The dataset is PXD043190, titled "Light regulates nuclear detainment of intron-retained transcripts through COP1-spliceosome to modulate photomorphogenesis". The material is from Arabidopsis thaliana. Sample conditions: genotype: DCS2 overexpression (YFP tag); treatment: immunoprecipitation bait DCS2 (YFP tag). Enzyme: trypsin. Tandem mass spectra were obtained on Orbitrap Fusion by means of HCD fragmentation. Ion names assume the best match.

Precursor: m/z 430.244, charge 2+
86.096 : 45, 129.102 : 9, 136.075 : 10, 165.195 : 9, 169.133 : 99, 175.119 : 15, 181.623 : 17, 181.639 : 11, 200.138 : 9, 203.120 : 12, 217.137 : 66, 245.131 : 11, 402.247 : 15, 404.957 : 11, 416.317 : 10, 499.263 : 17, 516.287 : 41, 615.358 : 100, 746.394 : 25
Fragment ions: 86.096 [immonium L/I], 175.119 [y1], 217.137 [a2], 245.131 [b2], 402.247 [y4], 499.263 [y5-17], 516.287 [y5], 615.358 [y6], 746.394 [y7]
Proposed peptide: LMVNGVAR
Match probability: 99%
Modifications: none
Theoretical neutral mass: 858.4746 Da
Bonds covered: 5 of 7
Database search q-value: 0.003
Neutral mass: 858.473 Da
Stretches of unproven order: G5-A7